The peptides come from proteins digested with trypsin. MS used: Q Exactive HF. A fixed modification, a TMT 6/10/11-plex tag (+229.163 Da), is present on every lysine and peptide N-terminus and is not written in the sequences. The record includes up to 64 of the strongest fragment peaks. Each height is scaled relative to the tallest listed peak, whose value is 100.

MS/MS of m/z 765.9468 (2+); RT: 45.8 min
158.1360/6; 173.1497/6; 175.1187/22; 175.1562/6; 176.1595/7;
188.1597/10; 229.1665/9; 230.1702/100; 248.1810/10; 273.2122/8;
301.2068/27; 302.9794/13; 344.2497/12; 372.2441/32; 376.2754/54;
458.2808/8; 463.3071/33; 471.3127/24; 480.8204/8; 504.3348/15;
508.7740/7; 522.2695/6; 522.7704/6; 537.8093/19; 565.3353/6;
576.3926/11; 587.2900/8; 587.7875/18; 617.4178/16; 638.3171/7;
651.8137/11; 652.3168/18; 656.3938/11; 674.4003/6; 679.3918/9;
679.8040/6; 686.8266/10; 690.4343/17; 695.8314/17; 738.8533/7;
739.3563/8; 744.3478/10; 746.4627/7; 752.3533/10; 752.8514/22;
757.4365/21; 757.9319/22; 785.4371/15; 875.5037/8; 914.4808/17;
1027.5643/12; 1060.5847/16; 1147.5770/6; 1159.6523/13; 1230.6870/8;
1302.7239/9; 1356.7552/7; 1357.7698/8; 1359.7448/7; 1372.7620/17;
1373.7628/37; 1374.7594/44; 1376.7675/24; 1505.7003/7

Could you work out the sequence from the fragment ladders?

Precursor (2+) at m/z 765.9468: neutral mass 1529.879 Da.

Series: y; read from: C-terminus; start: water plus a proton (19.018):
y1 376.2754: +357.2576 = K(+229.16)
y2 504.3348: +128.0594 = Q
y3 617.4178: +113.0830 = L/I
y4 746.4627: +129.0449 = E
y5 875.5037: +129.0410 = E
y7 1060.5847: +185.0810 = possibly A + N, or G + Q
y8 1159.6523: +99.0676 = V
y9 1230.6870: +71.0347 = A
From the final y ion to the full peptide (MH+): 300.20 = A with the terminal +229.16

b series, read from the N-terminus, beginning at a proton (1.007):
b1 301.2068: +300.1995 = A with the terminal +229.16
b2 372.2441: +71.0373 = A
b3 471.3127: +99.0686 = V
b5 656.3938: +185.0811 = possibly A + N, or G + Q
b6 785.4371: +129.0433 = E
b7 914.4808: +129.0437 = E
b8 1027.5643: +113.0835 = L/I
Last b ion to whole peptide (MH+, less water): 485.31 = possibly K(+229.16) + Q

These steps get as far as AAV[185.0811]EELQK, leaving the gaps open. Each L may be isoleucine.

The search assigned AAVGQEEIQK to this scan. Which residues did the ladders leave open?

GQ accounts for the 185.0811 gap (calc. 185.080).
Calculated mass 1529.882 Da; observed 1529.879 Da.

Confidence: secure
What each peak is: 230.17 (intact tag), 273.21 (a1), 301.21 (b1), 344.25 (a2), 372.24 (b2), 376.28 (y1), 471.31 (b3), 504.33 (y2), 617.42 (y3), 656.39 (b5), 746.46 (y4), 757.44 (precursor-17^2), 757.93 (precursor-17^2+i), 785.44 (b6), 875.50 (y5), 914.48 (b7), 1027.56 (b8), 1060.58 (y7), 1159.65 (y8), 1230.69 (y9)